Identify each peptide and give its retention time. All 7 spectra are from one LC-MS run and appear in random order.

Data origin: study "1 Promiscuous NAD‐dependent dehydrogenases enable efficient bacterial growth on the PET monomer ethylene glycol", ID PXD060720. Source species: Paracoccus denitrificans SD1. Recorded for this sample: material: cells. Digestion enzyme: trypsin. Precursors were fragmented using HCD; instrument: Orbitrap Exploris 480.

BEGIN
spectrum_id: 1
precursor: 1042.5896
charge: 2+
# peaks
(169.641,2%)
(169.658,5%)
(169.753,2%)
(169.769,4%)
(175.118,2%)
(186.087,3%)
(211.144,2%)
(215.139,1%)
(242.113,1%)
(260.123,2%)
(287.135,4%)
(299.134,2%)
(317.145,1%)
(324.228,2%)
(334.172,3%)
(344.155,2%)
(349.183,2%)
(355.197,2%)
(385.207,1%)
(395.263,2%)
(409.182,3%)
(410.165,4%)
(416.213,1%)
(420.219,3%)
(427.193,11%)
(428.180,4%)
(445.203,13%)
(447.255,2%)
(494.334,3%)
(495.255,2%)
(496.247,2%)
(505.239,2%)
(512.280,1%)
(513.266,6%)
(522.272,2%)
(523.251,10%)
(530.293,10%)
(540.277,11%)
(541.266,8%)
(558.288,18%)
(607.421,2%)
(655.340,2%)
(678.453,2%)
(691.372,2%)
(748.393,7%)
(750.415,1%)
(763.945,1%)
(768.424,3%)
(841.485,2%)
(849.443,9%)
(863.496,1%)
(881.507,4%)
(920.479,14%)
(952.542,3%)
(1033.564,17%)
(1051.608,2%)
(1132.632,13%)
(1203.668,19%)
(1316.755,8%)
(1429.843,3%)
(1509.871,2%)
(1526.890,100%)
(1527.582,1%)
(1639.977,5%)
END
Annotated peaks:
mz,ion
175.118,y1
349.183,y3
420.219,y4
691.372,y7
748.393,y8
849.443,y9
920.479,y10
1033.564,y11
1132.632,y12
1203.668,y13
1316.755,y14
1429.843,y15
1526.890,y16
763.945,y16++
1639.977,y17
260.123,b3
317.145,b4
445.203,b5
558.288,b6
655.340,b7
768.424,b8
881.507,b9
952.542,b10
1051.608,b11
1509.871,y16-NH3
242.113,b3-H2O
299.134,b4-H2O
427.193,b5-H2O
428.180,b5-NH3
540.277,b6-H2O
541.266,b6-NH3
750.415,b8-H2O
863.496,b9-H2O
530.293,a6
186.087,internal GQ
211.144,internal IP
215.139,internal TI
287.135,internal TGQ
324.228,internal IPL
344.155,internal GTGQ
395.263,internal PLLA
494.334,internal PLLAV
607.421,internal PLLAVL
Candidates:
* TGTGQIPLLAVLATGGTIASSR (confidence 99%)
tR = 107.5 min

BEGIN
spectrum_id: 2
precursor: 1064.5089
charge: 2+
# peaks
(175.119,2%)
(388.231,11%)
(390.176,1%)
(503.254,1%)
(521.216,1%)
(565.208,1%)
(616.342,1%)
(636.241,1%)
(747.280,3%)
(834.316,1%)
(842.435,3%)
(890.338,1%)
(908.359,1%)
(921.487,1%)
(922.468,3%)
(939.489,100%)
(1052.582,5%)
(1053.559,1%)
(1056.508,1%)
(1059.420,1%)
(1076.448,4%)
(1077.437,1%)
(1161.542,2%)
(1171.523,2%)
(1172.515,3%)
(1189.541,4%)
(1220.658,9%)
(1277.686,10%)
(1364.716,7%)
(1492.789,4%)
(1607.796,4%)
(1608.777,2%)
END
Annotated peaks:
mz,ion
175.119,y1
388.231,y4
503.254,y5
616.342,y6
842.435,y8
939.489,y9
1052.582,y10
1220.658,y12
1277.686,y13
1364.716,y14
1492.789,y15
1607.796,y16
390.176,b4
521.216,b5
636.241,b6
908.359,b9
1076.448,b11
1189.541,b12
921.487,y9-H2O
922.468,y9-NH3
747.280,b7-NH3
834.316,b8-NH3
890.338,b9-H2O
1059.420,b11-NH3
1171.523,b12-H2O
1172.515,b12-NH3
1161.542,a12
Candidates:
* AFGNMDQSGPAIPPELN[Deamidated]GGVR (confidence 99%)
tR = 70.2 min

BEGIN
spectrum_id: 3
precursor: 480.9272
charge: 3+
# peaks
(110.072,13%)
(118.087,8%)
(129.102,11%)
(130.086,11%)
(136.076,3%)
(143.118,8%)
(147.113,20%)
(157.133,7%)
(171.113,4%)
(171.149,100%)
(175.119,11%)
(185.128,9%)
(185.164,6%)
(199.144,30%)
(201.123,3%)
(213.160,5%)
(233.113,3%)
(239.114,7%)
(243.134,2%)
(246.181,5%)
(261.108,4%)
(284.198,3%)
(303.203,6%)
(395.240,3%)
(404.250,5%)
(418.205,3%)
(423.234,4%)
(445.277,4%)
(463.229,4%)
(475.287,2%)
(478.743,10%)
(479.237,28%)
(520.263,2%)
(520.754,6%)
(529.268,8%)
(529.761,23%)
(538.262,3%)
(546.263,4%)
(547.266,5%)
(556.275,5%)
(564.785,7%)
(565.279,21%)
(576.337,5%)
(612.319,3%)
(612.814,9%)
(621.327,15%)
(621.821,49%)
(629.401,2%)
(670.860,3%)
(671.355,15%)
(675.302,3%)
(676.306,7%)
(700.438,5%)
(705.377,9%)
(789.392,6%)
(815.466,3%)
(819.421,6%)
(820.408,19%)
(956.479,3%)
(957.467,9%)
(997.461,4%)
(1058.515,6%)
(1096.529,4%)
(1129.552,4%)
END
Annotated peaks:
mz,ion
147.113,y1
246.181,y2
303.203,y3
404.250,y4
475.287,y5
576.337,y6
705.377,y7
820.408,y8
957.467,y9
479.237,y9++
1058.515,y10
529.761,y10++
1129.552,y11
565.279,y11++
621.821,y12++
671.355,y13++
199.144,b2
129.102,y1-H2O
130.086,y1-NH3
520.754,y10-H2O++
556.275,y11-H2O++
612.814,y12-H2O++
171.149,a2
157.133,internal LA-CO
185.128,internal LA
185.164,internal VL-CO
213.160,internal VL
239.114,internal TH
284.198,internal VLA
423.234,internal LATH
110.072,immonium H
Candidates:
* VVLATHN[Deamidated]ETATGVK (confidence 98%)
tR = 24.0 min

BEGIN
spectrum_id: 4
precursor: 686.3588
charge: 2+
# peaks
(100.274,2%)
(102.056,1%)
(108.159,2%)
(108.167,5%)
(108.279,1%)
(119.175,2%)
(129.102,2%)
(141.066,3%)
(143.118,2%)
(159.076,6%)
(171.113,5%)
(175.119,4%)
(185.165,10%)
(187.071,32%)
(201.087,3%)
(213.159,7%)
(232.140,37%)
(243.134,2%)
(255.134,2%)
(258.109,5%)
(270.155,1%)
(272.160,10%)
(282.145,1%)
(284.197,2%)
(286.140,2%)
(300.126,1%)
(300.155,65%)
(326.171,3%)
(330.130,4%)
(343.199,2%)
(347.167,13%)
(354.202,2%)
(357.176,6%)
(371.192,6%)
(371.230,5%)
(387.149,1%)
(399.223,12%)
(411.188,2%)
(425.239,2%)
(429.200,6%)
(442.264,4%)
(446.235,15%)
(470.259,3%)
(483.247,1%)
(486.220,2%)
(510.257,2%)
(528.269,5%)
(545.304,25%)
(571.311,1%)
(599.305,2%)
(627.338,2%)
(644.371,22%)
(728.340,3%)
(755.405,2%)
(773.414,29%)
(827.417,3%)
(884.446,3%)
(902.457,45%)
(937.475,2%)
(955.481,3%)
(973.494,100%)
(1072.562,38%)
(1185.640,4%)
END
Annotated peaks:
mz,ion
175.119,y1
232.140,y2
347.167,y3
446.235,y4
545.304,y5
644.371,y6
773.414,y7
902.457,y8
973.494,y9
1072.562,y10
1185.640,y11
187.071,b2
300.155,b3
399.223,b4
470.259,b5
599.305,b6
728.340,b7
827.417,b8
755.405,y7-H2O
884.446,y8-H2O
955.481,y9-H2O
282.145,b3-H2O
159.076,a2
272.160,a3
371.230,a4
442.264,a5
571.311,a6
143.118,internal VA-CO
171.113,internal VA
185.165,internal IV-CO
201.087,internal AE
213.159,internal IV
243.134,internal EI
284.197,internal IVA
330.130,internal AEE
371.192,internal VVN[Deamidated]G
429.200,internal VAEE
102.056,immonium E
Candidates:
* GEIVAEEVVVN[Deamidated]GR (confidence 99%)
tR = 49.6 min

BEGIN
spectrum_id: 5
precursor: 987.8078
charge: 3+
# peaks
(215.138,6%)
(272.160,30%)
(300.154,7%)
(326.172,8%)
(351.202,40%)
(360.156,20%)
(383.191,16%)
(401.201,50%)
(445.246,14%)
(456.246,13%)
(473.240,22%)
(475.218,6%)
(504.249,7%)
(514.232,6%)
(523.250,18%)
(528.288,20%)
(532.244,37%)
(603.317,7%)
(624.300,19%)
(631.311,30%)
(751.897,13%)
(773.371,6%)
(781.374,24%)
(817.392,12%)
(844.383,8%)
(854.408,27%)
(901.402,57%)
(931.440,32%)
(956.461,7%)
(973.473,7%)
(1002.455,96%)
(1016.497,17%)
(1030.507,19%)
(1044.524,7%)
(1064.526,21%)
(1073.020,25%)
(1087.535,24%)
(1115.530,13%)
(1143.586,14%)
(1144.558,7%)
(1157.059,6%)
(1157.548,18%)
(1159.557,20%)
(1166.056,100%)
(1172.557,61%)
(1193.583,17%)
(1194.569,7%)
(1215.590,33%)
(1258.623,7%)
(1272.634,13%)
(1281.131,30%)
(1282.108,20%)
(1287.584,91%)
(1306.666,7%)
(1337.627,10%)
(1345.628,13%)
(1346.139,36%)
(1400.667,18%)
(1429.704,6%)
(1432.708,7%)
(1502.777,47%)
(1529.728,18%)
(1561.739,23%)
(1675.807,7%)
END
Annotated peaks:
mz,ion
351.202,y3
523.250,y5
624.300,y6
844.383,y8
901.402,y9
1002.455,y10
1115.530,y11
1172.557,y12
1287.584,y13
1400.667,y14
1529.728,y15
1073.020,y20++
1166.056,y21++
1215.590,y22++
1345.628,y24++
272.160,b3
401.201,b4
532.244,b5
631.311,b6
817.392,b7
931.440,b8
1087.535,b9
1432.708,b12
1561.739,b13
781.374,b13++
1157.059,y21-H2O++
1157.548,y21-NH3++
383.191,b4-H2O
514.232,b5-H2O
504.249,a5
603.317,a6
215.138,internal IT
300.154,internal GLE
360.156,internal EMV
473.240,internal LEMV
475.218,internal PTFE
1346.139,y24++ isotope
Candidates:
* TGLEMVWNRPTFEIN[Deamidated]GITGGYTGDGFK (confidence 99%)
tR = 93.4 min

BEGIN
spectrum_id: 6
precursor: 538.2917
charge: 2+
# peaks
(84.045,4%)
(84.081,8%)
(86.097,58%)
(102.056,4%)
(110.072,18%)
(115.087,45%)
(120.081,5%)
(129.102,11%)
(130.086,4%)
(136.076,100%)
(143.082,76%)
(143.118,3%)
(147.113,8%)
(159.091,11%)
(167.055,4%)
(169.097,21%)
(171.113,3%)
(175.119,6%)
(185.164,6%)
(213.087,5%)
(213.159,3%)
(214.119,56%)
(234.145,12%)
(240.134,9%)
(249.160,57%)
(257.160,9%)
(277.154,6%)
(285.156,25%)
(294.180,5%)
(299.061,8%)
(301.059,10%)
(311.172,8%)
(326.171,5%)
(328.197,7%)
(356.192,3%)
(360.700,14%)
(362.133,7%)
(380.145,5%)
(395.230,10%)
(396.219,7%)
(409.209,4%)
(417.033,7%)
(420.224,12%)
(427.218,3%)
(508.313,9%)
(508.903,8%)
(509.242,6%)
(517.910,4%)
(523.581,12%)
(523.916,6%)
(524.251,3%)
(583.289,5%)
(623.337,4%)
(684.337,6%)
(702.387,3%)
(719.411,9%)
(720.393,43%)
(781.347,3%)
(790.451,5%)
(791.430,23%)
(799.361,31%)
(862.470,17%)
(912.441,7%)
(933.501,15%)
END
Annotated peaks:
mz,ion
147.113,y1
294.180,y2
395.230,y3
508.313,y4
623.337,y5
720.393,y6
360.700,y6++
791.430,y7
396.219,y7++
862.470,y8
933.501,y9
143.082,b2
214.119,b3
285.156,b4
356.192,b5
129.102,y1-H2O
130.086,y1-NH3
277.154,y2-NH3
702.387,y6-H2O
912.441,b10-NH3
115.087,a2
257.160,a4
328.197,a5
169.097,internal AP
213.087,internal PN[Deamidated]
240.134,internal AAP
311.172,internal AAAP
326.171,internal PN[Deamidated]L
427.218,internal PN[Deamidated]LT
84.081,immonium K-NH3
86.097,immonium L/I
120.081,immonium F
Candidates:
* AAAAAPN[Deamidated]LTFK (confidence 99%)
tR = 43.1 min

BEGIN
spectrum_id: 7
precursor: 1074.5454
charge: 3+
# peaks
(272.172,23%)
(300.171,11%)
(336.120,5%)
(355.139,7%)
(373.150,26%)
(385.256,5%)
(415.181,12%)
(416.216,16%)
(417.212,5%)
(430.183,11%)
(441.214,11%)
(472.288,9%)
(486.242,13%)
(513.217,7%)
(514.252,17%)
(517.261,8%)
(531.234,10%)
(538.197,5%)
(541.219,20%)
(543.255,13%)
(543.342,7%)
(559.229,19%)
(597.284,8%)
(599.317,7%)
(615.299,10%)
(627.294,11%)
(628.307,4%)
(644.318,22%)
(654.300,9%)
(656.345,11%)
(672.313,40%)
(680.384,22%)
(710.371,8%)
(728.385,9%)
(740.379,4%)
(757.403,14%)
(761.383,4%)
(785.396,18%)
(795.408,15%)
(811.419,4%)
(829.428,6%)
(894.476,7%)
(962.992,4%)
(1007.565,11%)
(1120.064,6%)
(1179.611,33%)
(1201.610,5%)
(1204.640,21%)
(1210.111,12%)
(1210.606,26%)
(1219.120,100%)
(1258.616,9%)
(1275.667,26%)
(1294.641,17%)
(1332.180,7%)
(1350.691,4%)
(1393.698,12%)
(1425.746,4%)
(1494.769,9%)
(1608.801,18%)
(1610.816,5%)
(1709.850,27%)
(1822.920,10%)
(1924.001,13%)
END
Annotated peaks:
mz,ion
272.172,y2
385.256,y3
472.288,y4
680.384,y6
795.408,y7
894.476,y8
1007.565,y9
1179.611,y11
1294.641,y12
1393.698,y13
1494.769,y14
1608.801,y15
1709.850,y16
1822.920,y17
1924.001,y18
1120.064,y21++
1219.120,y23++
1275.667,y24++
1332.180,y25++
373.150,b3
559.229,b4
672.313,b5
785.396,b6
1210.111,y23-H2O++
1210.606,y23-NH3++
355.139,b3-H2O
541.219,b4-H2O
654.300,b5-H2O
531.234,a4
644.318,a5
757.403,a6
300.171,internal WL
415.181,internal PTSE
416.216,internal TNTV
514.252,internal PTSEV
615.299,internal PTSEVT
Candidates:
* EGWWLIPTSEVTLTNTVN[Deamidated]GDLVDHASLPR (confidence 99%)
tR = 106.9 min